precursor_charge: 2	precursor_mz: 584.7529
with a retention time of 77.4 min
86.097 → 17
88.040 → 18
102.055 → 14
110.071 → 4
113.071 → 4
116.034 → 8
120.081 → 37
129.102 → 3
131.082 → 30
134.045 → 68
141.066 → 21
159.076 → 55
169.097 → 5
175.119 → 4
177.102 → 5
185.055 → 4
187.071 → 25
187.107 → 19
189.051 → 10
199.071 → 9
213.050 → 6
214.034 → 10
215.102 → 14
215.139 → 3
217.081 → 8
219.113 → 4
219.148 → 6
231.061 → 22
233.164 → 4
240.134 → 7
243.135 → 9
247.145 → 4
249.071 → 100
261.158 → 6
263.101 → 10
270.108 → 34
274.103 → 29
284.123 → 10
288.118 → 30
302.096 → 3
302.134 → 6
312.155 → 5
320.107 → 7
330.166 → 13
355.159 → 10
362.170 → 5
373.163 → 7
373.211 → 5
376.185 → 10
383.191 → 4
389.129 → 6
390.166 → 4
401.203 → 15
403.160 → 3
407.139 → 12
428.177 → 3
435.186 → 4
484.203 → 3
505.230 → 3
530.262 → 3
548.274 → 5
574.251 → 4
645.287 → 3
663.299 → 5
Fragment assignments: 86.10: immonium L/I | 88.04: immonium D | 102.06: immonium E | 116.03: y1-H2O | 120.08: immonium F | 131.08: a2 | 134.05: y1 | 141.07: b2-H2O | 159.08: b2 | 169.10: int(VS-H2O) | 187.07: int(AD) | 187.11: int(VS) | 199.07: int(SE-H2O) | 215.10: int(DV) | 215.14: int(EL-CO) | 217.08: int(SE) | 231.06: y2-H2O | 233.16: int(LF-CO) | 243.14: int(EL) | 249.07: y2 | 261.16: int(LF) | 263.10: int(FD) | 270.11: b3-H2O | 274.10: int(SAD) | 284.12: int(DVS-H2O) | 288.12: b3 | 302.10: y3-H2O | 302.13: int(DVS) | 312.16: int(SEL-H2O) | 320.11: y3 | 330.17: int(SEL) | 362.17: int(FDV) | 373.21: a4 | 376.19: int(LFD) | 383.19: b4-H2O | 389.13: y4-H2O | 401.20: b4 | 407.14: y4 | 505.23: int(ELFD) | 530.26: b5-H2O | 548.27: b5 | 645.29: b6-H2O | 663.30: b6
Ranking:
#1 ASELFDVSADD, secure, 99%
PTMs: none
Molecular formula: C49H73N11O22
Monoisotopic mass: 1167.4932 Da
Precursor mass error: -1.6 ppm
Explained intensity: 87%
Backbone bonds with an ion: 9 of 10
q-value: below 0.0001
Observed mass: 1167.491 Da

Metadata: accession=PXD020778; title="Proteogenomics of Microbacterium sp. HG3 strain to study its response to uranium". Species: Microbacterium sp. Conditions of this sample: strain: HG3. Peptides were generated by digestion with trypsin. Acquisition was done on Q Exactive HF.